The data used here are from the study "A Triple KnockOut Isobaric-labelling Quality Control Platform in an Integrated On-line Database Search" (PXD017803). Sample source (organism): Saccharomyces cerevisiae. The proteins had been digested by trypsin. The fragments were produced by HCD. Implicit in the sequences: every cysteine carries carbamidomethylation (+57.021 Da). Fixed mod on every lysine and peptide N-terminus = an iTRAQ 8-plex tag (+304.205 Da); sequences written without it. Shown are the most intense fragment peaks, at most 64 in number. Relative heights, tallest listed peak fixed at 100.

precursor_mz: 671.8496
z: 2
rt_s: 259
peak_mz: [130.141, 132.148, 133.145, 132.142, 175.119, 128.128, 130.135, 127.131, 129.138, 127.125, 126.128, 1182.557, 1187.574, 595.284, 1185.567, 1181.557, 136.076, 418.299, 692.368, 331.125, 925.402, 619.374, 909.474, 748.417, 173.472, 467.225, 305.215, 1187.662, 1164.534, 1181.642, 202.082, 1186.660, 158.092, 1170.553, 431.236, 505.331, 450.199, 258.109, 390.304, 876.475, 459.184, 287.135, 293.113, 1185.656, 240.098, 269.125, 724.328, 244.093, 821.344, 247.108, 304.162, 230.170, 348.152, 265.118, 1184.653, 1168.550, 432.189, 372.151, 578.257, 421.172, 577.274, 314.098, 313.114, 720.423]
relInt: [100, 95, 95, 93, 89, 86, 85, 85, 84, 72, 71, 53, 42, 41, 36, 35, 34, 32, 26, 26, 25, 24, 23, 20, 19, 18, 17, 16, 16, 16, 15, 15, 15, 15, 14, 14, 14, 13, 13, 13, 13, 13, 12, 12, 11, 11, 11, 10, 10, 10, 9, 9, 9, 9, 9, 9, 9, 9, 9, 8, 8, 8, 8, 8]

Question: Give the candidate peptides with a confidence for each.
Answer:
- ISNEQYER (99%)

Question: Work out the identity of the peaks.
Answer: 136.076 = imm. Y; 158.092 = y1-NH3; 175.119 = y1; 287.135 = y2-NH3; 304.162 = y2; 305.215 = intact tag; 313.114 = int(SNE-H2O); 331.125 = int(SNE); 372.151 = int(NEQ); 390.304 = a1; 418.299 = b1; 421.172 = int(EQY); 450.199 = y3-NH3; 459.184 = int(SNEQ); 467.225 = y3; 505.331 = b2; 577.274 = y4-H2O; 578.257 = y4-NH3; 595.284 = y4; 619.374 = b3; 720.423 = a4; 724.328 = y5; 748.417 = b4; 821.344 = y6-NH3; 876.475 = b5; 925.402 = y7

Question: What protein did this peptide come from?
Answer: ATP-dependent 6-phosphofructokinase subunit beta (PFK2, P16862), residues 327 to 334.

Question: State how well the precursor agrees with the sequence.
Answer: The mass error is +1.1 ppm, as the calculated m/z is 671.8489.

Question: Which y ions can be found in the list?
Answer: y1, y2, y3, y4, y5 and y7.